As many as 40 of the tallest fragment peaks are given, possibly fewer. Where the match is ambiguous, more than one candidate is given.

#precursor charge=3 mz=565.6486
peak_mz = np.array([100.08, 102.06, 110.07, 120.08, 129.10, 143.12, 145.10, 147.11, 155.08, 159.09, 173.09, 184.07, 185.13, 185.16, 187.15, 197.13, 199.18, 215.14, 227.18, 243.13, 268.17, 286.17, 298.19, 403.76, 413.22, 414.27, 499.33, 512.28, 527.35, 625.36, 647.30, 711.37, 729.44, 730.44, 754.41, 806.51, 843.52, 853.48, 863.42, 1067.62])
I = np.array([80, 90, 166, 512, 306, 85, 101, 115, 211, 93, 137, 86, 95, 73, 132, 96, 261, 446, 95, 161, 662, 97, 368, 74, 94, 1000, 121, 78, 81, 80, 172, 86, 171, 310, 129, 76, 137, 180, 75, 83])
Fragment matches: -
Proposed sequence: none found
Precursor neutral mass: 1693.924 Da

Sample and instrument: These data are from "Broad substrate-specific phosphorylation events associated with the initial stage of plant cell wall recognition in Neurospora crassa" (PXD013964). Origin (species): Neurospora crassa. Experimental condition: strain: FGSC 2489; genotype: wild type; medium: Vogel's salts, pre-grown on 2% sucrose; treatment: D-galacturonic acid + L-rhamnose; dose: 1 mM each; time: 2 minute. The digesting enzyme was trypsin. The experiment used Q Exactive as its mass spectrometer.